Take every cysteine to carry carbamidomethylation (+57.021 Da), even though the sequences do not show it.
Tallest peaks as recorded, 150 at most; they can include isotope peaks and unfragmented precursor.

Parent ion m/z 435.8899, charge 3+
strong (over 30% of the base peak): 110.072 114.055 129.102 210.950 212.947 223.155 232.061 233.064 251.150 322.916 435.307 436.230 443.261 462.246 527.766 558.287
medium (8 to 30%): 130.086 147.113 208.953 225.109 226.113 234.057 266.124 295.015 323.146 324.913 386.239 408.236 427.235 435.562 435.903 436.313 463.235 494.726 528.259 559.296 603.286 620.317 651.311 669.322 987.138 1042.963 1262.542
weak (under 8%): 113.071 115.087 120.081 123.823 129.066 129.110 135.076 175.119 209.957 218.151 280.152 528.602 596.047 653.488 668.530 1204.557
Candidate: HLPDR(+0.98)QDGPAAK
Estimated confidence: possible, 60%
Competing matches: HLPDRQ(+0.98)DGPAAK - possible, 40%
The peaks do not settle the modification site.
Protein: G-patch domain and KOW motifs-containing protein (GPKOW, Q92917)
Taxon: Homo sapiens
Measured neutral mass: 1304.648 Da
Annotated peaks (first sequence): immonium H 110.07 | y1-18 129.10 | y1-17 130.09 | y1 147.11 | y2 218.15 | a2 223.16 | b2 251.15 | y4 386.24 | y5 443.26 | y10^2 528.26 | y6 558.29 | y6 13C 559.30 | b5-17 603.29 | b5 620.32 | y7-17 669.32

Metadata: Sample origin: Homo sapiens. Digest: trypsin. These are HCD spectra.